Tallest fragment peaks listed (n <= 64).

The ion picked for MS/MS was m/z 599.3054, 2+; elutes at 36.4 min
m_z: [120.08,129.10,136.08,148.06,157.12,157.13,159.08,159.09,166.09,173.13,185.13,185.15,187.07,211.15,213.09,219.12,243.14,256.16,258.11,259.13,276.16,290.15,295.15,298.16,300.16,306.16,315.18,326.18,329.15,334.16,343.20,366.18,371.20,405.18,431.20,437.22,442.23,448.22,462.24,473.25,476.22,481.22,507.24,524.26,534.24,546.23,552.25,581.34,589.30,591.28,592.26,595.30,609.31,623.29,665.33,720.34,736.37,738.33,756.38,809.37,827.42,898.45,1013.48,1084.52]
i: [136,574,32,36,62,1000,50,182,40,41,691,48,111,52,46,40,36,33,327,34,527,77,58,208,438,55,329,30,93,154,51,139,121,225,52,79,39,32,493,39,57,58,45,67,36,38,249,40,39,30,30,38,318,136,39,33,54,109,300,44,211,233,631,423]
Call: LADAAFFWKE (99%)
Modifications: none | Elemental formula: C59H80N12O15 | Calculated monoisotopic mass: 1196.5866 Da | Protein match: Glycine--tRNA ligase beta subunit (glyS, A0A1M6A5V4) | Residues: 326-335 | Precursor neutral mass: 1196.596 Da | Peptide ends: one end was not made by the enzyme | Residues whose order the peaks leave open: none
Ion assignments: 157.13 (a2); 185.13 (b2); 1013.48 (y8); 276.16 (y2); 462.24 (y3); 300.16 (b3); 1084.52 (y9); 315.18 (internal WK); 258.11 (internal ADA); 609.31 (y4); 756.38 (y5); 898.45 (y7); 405.18 (internal DAAF); 827.42 (y6); 159.09 (W immonium); 334.16 (internal FW); 366.18 (internal AFF); 120.08 (F immonium); 371.20 (b4); 187.07 (internal AD); 329.15 (internal ADAA); 437.22 (internal AAFF); 290.15 (internal AAF); 295.15 (internal FF); 481.22 (internal FFW); 306.16 (internal FW-CO); 736.37 (b7); 343.20 (a4); 159.08 (internal AD-CO); 507.24 (y8++); 219.12 (internal AF); 442.23 (b5); 589.30 (b6); 148.06 (y1); 259.13 (y2-NH3)

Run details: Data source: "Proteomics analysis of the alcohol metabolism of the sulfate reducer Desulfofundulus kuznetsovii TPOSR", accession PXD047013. Source species: Desulfofundulus sp. TPOSR. Recorded for this sample: strain: TPOSR (DSM 110707); genome: GCF_011393055.1; material: cells; treatment: methanol (20 mM) as electron donor; time: mid-exponential phase. The digest was prepared with trypsin. Which instrument and fragmentation? Orbitrap Exploris 480 and HCD.